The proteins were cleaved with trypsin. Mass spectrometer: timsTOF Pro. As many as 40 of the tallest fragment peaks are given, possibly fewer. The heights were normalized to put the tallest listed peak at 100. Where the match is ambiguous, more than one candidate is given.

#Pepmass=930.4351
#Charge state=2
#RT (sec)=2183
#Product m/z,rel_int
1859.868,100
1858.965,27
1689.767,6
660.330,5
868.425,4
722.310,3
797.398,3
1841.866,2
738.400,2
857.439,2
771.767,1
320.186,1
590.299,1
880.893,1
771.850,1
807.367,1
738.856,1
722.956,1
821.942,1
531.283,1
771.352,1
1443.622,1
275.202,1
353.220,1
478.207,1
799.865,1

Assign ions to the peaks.
mz,ion
531.28,y4
660.33,y5
797.40,y6
868.43,y7
1443.62,y12
722.31,y12^2+
771.85,y13^2+
1689.77,y14
880.89,y15^2+
807.37,b7
1859.87,parent

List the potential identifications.
VAFVC(+57.02)TENAAHEENIR, near certain

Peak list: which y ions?
y4, y5, y6, y7, y12, y13, y14 and y15.